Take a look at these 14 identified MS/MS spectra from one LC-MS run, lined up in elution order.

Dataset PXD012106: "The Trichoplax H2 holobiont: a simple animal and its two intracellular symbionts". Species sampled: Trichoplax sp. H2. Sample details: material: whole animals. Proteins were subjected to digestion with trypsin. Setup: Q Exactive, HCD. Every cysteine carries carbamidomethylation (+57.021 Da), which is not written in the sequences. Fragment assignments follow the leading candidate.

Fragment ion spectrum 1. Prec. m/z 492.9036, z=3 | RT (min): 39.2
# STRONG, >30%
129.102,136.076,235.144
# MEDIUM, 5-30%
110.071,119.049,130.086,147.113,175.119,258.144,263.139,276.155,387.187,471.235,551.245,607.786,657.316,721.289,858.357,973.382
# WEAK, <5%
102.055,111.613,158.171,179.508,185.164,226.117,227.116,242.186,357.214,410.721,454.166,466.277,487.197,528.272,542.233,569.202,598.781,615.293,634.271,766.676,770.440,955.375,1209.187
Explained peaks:
ion	m/z
y1	147.113
y2	276.155
y5	634.271
y6	721.289
y7	858.357
y8	973.382
y8^2	487.197
y9^2	551.245
y10^2	607.786
y11^2	657.316
b2	263.139
y1-H2O	129.102
y1-NH3	130.086
y2-H2O	258.144
y3-H2O	387.187
y8-H2O	955.375
y9-H2O^2	542.233
y10-H2O^2	598.781
a2	235.144
LK internal	242.186
LKD internal	357.214
DHSN internal	454.166
Imm-E	102.055
Imm-H	110.071
Imm-Y	136.076
Best match: YVLKDHSNDEEK
Confidence: 99%
Mods: none
Elemental formula: C63H97N17O24
Bond coverage: 9 of 11
Measured neutral mass: 1475.689 Da

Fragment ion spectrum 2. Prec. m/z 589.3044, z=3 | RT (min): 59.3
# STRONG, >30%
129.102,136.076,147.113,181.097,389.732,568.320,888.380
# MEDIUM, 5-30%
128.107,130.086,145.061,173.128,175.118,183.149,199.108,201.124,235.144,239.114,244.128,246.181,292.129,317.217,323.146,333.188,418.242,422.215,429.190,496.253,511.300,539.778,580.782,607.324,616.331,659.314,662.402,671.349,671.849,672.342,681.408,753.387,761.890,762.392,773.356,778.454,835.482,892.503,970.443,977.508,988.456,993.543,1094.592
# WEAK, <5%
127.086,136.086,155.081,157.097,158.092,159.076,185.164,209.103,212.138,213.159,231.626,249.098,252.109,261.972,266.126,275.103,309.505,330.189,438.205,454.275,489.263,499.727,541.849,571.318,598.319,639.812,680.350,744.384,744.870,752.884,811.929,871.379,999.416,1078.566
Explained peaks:
ion	m/z
y1	147.113
y2	246.181
y3	317.217
y4	454.275
y5	511.300
y6	568.320
y7	681.408
y8	778.454
y8^2	389.732
y9	835.482
y9^2	418.242
y10	892.503
y11	993.543
y12	1094.592
y13^2	616.331
y14^2	680.350
y15^2	761.890
b2	145.061
b3	244.128
b7	773.356
b10	988.456
y1-H2O	129.102
y1-NH3	130.086
y13-H2O^2	607.324
y14-H2O^2	671.349
y14-NH3^2	671.849
y15-H2O^2	752.884
y15-NH3^2	753.387
b8-NH3^2	429.190
b10-H2O	970.443
GP-CO internal	127.086
GP internal	155.081
GV internal	157.097
TG internal	159.076
HA internal	209.103
HT internal	239.114
GGH internal	252.109
QH internal	266.126
YQ internal	292.129
GGHA internal	323.146
Imm-Y	136.076
y15^2 13C	762.392
Best match: SGVYQHTTGGPLGGHAVK
Confidence: 99%
Mods: none
Elemental formula: C77H120N24O24
Bond coverage: 16 of 17
Measured neutral mass: 1764.891 Da

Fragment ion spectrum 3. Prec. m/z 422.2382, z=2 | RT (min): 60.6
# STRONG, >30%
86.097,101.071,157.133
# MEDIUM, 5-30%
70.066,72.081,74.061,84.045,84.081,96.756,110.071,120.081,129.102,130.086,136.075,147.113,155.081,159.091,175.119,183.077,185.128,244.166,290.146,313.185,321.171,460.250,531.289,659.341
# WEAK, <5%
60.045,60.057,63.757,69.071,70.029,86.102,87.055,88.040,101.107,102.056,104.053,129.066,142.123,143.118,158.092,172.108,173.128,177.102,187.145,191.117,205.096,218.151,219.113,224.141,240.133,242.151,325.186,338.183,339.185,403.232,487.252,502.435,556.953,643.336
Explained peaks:
ion	m/z
y1	175.119
y2	290.146
y3	403.232
y4	460.250
y5	531.289
y6	659.341
b2	185.128
b3	313.185
y1-NH3	158.092
y6-H2O^2	321.171
a2	157.133
AG internal	129.066
IQ internal	242.151
Imm-Q-NH3	84.045
Imm-L/I	86.097
Imm-D	88.040
Imm-Q	101.071
Best match: AIQAGLDR
Confidence: 99%
Mods: none
Elemental formula: C35H62N12O12
Bond coverage: 6 of 7
Measured neutral mass: 842.462 Da

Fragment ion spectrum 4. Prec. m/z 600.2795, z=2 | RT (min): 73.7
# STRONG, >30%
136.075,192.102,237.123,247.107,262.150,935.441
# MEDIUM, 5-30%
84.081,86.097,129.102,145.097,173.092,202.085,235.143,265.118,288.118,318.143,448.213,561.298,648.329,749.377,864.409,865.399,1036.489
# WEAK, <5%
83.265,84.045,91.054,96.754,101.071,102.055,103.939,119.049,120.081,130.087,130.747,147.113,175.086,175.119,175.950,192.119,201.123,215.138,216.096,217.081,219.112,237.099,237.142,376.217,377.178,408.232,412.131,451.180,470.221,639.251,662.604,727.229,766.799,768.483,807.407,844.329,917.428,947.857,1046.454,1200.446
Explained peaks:
ion	m/z
y1	175.119
y2	262.150
y3	377.178
y4	448.213
y5	561.298
y6	648.329
y7	749.377
y8	864.409
y9	935.441
y10	1036.489
b2	265.118
b4	451.180
y9-H2O	917.428
b2-H2O	247.107
b3-H2O	318.143
a2	237.123
TA-CO internal	145.097
TA internal	173.092
SI internal	201.123
DT internal	217.081
TAD internal	288.118
Imm-L/I	86.097
Imm-Y	136.075
Best match: YTADTSIADSR
Confidence: 99%
Mods: none
Elemental formula: C49H78N14O21
Bond coverage: 10 of 10
Measured neutral mass: 1198.544 Da

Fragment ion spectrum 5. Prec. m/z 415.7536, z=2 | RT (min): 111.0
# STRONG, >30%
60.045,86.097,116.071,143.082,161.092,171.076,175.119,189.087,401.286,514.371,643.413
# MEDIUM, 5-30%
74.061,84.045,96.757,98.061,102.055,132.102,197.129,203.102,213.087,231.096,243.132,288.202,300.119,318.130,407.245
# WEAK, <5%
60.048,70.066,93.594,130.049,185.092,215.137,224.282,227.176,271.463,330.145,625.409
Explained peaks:
ion	m/z
y1	175.119
y2	288.202
y3	401.286
b2	143.082
precursor-NH3^2	407.245
Imm-L/I	86.097
Best match: AARMLIR
Confidence: 90%
Mods: none
Elemental formula: C35H67N13O8S
Bond coverage: 4 of 6
Measured neutral mass: 829.493 Da

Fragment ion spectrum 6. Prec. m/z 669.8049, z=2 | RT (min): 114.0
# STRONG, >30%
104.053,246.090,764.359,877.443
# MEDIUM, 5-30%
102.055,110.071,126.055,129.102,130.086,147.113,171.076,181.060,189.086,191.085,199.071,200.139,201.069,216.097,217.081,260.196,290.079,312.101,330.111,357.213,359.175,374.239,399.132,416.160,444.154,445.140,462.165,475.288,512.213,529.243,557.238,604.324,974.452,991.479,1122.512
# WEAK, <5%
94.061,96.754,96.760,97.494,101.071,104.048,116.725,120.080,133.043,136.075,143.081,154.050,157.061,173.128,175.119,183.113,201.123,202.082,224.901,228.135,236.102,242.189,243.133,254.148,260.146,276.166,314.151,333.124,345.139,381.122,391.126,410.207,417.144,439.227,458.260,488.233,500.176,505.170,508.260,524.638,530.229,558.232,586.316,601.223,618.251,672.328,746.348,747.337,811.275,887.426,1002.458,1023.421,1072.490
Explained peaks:
ion	m/z
y1	147.113
y2	260.196
y3	374.239
y4	475.288
y5	604.324
y6	764.359
y7	877.443
y7^2	439.227
y8	991.479
y9	1122.512
b2	217.081
b4	462.165
y1-H2O	129.102
y1-NH3	130.086
y3-NH3	357.213
y4-NH3	458.260
y5-H2O	586.316
y6-H2O	746.348
y6-NH3	747.337
y8-NH3	974.452
b2-H2O	199.071
b3-H2O	330.111
b4-H2O	444.154
b4-NH3	445.140
b5-H2O	557.238
a1	102.055
a2	189.086
NI-CO internal	200.139
TN internal	216.097
NI internal	228.135
MN internal	246.090
CE internal	290.079
SMN internal	333.124
ETN internal	345.139
MNI internal	359.175
CET internal	391.126
CETN internal	505.170
Imm-M	104.053
Imm-C(cam)	133.043
Best match: ESMNICETNLK
Confidence: 99%
Mods: only the fixed ones
Elemental formula: C53H91N15O21S2
Bond coverage: 9 of 10
Measured neutral mass: 1337.595 Da

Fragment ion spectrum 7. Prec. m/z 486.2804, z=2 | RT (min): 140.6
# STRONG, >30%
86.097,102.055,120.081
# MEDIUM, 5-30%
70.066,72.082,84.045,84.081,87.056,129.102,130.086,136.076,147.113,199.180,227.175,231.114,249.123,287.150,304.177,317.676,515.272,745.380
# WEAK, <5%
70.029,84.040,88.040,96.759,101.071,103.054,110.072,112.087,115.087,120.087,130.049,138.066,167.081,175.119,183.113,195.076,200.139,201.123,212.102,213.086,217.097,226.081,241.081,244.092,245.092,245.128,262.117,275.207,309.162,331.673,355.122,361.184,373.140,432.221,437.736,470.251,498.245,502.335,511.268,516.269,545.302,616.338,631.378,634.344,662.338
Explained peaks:
ion	m/z
y1	175.119
y3	361.184
y4	432.221
y5	545.302
y6	616.338
y7	745.380
b2	227.175
a2	199.180
Imm-E-H2O	84.045
Imm-L/I	86.097
Imm-E	102.055
Imm-R-NH3	112.087
Best match: LLEALAGER
Confidence: 99%
Mods: none
Elemental formula: C42H74N12O14
Bond coverage: 6 of 8
Measured neutral mass: 970.546 Da

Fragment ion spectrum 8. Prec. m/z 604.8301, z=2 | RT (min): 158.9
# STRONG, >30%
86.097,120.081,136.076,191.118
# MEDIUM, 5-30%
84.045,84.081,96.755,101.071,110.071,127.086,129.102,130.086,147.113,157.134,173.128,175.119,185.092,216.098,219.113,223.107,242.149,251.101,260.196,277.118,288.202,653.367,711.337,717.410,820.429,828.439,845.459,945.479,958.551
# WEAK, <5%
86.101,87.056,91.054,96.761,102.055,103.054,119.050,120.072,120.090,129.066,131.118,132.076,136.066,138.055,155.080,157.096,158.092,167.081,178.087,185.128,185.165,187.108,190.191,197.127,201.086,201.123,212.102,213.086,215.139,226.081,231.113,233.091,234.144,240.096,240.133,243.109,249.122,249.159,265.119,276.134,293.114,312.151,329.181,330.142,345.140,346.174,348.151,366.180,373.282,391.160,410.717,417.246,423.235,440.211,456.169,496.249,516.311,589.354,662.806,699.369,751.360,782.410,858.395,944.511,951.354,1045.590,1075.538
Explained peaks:
ion	m/z
y1	147.113
y2	260.196
y3	373.282
y5	589.354
y6	717.410
y7	845.459
y7^2	423.235
y8	958.551
y9	1045.590
b2	251.101
y1-H2O	129.102
y1-NH3	130.086
y7-NH3	828.439
b2-H2O	233.091
b3-H2O	346.174
a2	223.107
SLQ internal	329.181
QTD internal	345.140
Imm-Q-NH3	84.045
Imm-K-NH3	84.081
Imm-L/I	86.097
Imm-Q	101.071
Imm-Y	136.076
Best match: YSLQQTDLIK
Confidence: 99%
Mods: none
Elemental formula: C54H89N13O18
Bond coverage: 8 of 9
Measured neutral mass: 1207.646 Da
Likely interfering peptide: FAGDPSYEYEHVEIR, charge 3, m/z 604.61; its peaks: y1 175.119, b2 219.113, b3 276.134, y2 288.202, b4 391.160, y3 417.246, y4 516.311, y5 653.367, y6 782.410, y7 945.479

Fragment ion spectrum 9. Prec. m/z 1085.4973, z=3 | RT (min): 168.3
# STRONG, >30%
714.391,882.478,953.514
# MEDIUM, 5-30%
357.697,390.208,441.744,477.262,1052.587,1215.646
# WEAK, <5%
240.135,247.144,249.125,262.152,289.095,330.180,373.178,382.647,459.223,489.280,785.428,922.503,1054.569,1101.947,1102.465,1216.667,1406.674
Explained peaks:
ion	m/z
y2	262.152
y3	390.208
y4	489.280
y6	714.391
y6^2	357.697
y7	785.428
y8	882.478
y8^2	441.744
y9	953.514
y9^2	477.262
y10	1052.587
y11	1215.646
b2	247.144
b13	1406.674
b19^2	1101.947
y3-NH3	373.178
b3-H2O	330.180
b4-H2O	459.223
APA internal	240.135
FT internal	249.125
CQ internal	289.095
Best match: VFTEKPATCSGEVDDDCQYVAPAPQVQSR
Confidence: 90%
Mods: only the fixed ones
Elemental formula: C137H212N38O50S2
Bond coverage: 11 of 28
Measured neutral mass: 3253.470 Da

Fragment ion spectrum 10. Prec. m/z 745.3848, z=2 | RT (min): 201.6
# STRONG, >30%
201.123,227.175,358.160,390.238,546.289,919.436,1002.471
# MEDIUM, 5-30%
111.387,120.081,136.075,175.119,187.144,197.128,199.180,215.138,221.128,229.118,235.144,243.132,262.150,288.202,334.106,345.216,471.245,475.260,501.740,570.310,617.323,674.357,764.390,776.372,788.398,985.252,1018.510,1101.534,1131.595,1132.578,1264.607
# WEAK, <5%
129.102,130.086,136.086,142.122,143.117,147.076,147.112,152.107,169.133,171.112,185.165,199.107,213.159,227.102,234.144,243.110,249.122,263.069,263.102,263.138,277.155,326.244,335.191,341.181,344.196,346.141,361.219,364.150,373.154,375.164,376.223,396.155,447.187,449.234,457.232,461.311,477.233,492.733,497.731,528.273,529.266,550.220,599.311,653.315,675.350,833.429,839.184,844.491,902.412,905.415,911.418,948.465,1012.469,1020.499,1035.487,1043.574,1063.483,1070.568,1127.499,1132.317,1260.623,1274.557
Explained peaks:
ion	m/z
y1	175.119
y2	262.150
y3	361.219
y4	475.260
y5	546.289
y6	674.357
y7	788.398
y8	919.436
y9	1018.510
y10	1131.595
y11	1260.623
b2	229.118
b3	358.160
b4	471.245
b5	570.310
y3-NH3	344.196
y5-NH3	529.266
y8-NH3	902.412
a2	201.123
Best match: DIELVMNQANVSR as its M+1 isotope
Confidence: 90%
Mods: none
Elemental formula: C61H105N19O22S
Bond coverage: 11 of 12
Measured neutral mass: 1488.755 Da (M+1 peak)
Likely interfering peptide: LTFDTM[Oxidation]FAPNTSK, charge 2, m/z 744.85; its peaks: y1 147.112, b2 215.138, y2 234.144, y3 335.191, y4 449.234, b4 477.233, y6 617.323, y7 764.390, y9 1012.469, y10 1127.499

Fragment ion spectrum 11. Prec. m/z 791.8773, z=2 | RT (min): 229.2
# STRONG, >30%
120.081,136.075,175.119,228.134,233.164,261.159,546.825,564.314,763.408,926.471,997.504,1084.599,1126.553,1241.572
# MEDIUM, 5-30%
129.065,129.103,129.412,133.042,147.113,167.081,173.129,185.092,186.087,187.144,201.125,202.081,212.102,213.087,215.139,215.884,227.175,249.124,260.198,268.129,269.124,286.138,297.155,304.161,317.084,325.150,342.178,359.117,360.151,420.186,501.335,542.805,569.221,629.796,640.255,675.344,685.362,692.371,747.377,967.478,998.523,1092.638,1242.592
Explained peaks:
ion	m/z
y1	175.119
y2	304.161
y4	564.314
y5	692.371
y6	763.408
y7	926.471
y8	997.504
y9	1126.553
y10	1241.572
b3	228.134
b4	342.178
y5-NH3	675.344
b4-NH3	325.150
b6-NH3	569.221
b7-NH3	640.255
FL-CO internal	233.164
FL internal	261.159
NDE internal	359.117
Imm-F	120.081
Imm-Y	136.075
Best match: GGLNDEAYAQFLER
Confidence: 99%
Mods: none
Elemental formula: C69H103N19O24
Bond coverage: 10 of 13
Measured neutral mass: 1581.740 Da

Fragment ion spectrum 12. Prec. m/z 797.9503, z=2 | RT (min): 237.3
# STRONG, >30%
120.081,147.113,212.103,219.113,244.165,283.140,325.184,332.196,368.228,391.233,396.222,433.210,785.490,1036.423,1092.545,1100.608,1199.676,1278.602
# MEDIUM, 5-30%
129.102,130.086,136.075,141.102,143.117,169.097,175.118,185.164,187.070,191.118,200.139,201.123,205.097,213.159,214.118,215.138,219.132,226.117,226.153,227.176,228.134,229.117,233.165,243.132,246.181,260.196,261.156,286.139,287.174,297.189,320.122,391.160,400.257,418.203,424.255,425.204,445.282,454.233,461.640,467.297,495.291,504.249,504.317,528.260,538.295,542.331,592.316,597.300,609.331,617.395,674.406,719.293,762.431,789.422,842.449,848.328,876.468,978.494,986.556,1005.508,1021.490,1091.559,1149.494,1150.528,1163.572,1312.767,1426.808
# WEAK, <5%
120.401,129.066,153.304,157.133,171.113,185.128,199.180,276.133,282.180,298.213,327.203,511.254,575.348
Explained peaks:
ion	m/z
y1	147.113
y2	244.165
y3	391.233
y4	504.317
y5	617.395
y7	785.490
y9	986.556
y10	1100.608
y11	1199.676
y12	1312.767
y13	1426.808
y14^2	762.431
b2	169.097
b3	283.140
b4	396.222
b5	495.291
b6	609.331
b10	978.494
y1-H2O	129.102
y1-NH3	130.086
y2-H2O	226.153
a2	141.102
a4	368.228
a5	467.297
PAI internal	282.180
AII internal	298.213
PNI internal	325.184
NIV internal	327.203
PNIV internal	424.255
AIIF internal	445.282
PNIVN internal	538.295
PAIIF internal	542.331
Imm-F	120.081
Best match: APNIVNSNPAIIFPK
Confidence: 99%
Mods: none
Elemental formula: C74H119N19O20
Bond coverage: 12 of 14
Measured neutral mass: 1593.886 Da
Likely interfering peptide: FGIDASESDVDTIVK, charge 2, m/z 798.39; its peaks: b2 205.097, y2 246.181, b4 433.210, y6 674.406, y8 876.468, y9 1005.508, y10 1092.545, y11 1163.572, y12 1278.602

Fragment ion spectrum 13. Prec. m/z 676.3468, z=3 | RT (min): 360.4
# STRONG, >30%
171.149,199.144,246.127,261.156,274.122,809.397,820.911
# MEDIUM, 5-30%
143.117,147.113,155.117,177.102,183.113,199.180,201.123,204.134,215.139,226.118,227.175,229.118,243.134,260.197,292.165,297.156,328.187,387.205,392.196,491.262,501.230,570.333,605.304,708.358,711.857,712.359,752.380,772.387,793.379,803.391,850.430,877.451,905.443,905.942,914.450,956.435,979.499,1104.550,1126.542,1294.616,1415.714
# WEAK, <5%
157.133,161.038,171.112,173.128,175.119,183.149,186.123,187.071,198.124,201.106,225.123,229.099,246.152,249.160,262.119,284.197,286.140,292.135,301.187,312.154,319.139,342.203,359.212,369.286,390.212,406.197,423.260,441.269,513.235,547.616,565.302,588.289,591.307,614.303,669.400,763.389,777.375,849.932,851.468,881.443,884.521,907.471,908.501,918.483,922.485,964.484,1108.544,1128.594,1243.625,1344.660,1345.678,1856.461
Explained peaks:
ion	m/z
y1	147.113
y2	260.197
y3	423.260
y4	570.333
y5	669.400
y7	884.521
y9	1128.594
y10	1243.625
y11	1344.660
y12	1415.714
y12^2	708.358
y13^2	772.387
y14^2	820.911
y15^2	877.451
b2	274.122
b3	387.205
y13-H2O^2	763.389
a2	246.127
a3	359.212
PQA internal	297.156
PQATD internal	513.235
Best match: CLIPQATDDESKVFYLK
Confidence: 90%
Mods: only the fixed ones
Elemental formula: C91H143N21O29S
Bond coverage: 13 of 16
Measured neutral mass: 2026.019 Da
Likely interfering peptide: VVELYKGEEGLGFNVMGGK, charge 3, m/z 676.02; its peaks: b2 199.144, y2 204.134, y3 261.156, b3 328.187, y4 392.196, b4 441.269, y5 491.262, y6 605.304, y7 752.380, y8 809.397, y9 922.485, y10 979.499, b10 1104.550, y11 1108.544, y13 1294.616

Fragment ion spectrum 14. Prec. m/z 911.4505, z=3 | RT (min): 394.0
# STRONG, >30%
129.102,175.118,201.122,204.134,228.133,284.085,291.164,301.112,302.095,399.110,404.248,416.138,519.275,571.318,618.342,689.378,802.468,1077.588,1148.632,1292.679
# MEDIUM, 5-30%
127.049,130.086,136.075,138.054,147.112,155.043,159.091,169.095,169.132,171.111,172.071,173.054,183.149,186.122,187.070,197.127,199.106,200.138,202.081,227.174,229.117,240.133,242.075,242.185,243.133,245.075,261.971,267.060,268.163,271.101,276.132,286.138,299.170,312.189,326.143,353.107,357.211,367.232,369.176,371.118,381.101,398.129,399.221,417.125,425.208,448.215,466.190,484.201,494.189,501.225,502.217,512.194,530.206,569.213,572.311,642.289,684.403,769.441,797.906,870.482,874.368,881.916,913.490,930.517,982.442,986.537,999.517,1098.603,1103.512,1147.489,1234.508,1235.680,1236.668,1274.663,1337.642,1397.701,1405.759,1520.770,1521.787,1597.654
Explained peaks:
ion	m/z
y1	175.118
y4	448.215
y6	642.289
y8	874.368
y9^2	502.217
y11	1147.489
y12	1234.508
y15	1597.654
y19^2	982.442
y21^2	1103.512
b2	242.185
b3	357.211
b7	769.441
b6-NH3^2	312.189
Best match: LKDIGLEPLGVSEFSSGETMGHSADR
Confidence: 90%
Mods: none
Elemental formula: C116H186N32O42S
Bond coverage: 12 of 25
Measured neutral mass: 2731.330 Da